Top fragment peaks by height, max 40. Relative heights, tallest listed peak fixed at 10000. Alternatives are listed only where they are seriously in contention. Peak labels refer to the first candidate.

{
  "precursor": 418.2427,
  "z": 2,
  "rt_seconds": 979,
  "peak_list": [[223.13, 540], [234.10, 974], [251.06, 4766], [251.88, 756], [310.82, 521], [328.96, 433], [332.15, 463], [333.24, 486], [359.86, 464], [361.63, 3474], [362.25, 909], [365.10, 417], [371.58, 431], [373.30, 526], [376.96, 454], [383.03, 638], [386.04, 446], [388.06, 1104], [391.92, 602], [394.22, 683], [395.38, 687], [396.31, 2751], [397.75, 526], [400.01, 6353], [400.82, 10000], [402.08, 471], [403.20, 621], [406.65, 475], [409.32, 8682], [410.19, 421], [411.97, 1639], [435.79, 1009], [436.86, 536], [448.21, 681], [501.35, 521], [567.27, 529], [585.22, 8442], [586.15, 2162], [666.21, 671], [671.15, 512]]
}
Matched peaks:
234.10: y2
448.21: y4
585.22: y5
361.63: y6++
251.06: b2
388.06: b3
501.35: b4
567.27: y5-H2O
223.13: a2
409.32: p-H2O++
586.15: y5 isotope
Peptide call: LHHLTSK, probability 99%
PTMs: none | Precursor mass error: -0.4 ppm | Bond coverage: 5 of 6 | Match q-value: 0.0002 | From protein: Inner membrane protein YbhQ (ybhQ, P0AAW7) | Location: 125-131 | Species: Escherichia coli

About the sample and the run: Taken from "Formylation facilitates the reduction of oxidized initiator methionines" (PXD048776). Taxonomy: Escherichia coli. The sample: method: C18 nanoLC, Orbitrap Fusion Lumos, positive mode, DDA CID. Digestion was done with trypsin. Fragmentation mode: CID. Low-resolution MS/MS; allow 0.5 m/z on fragment masses.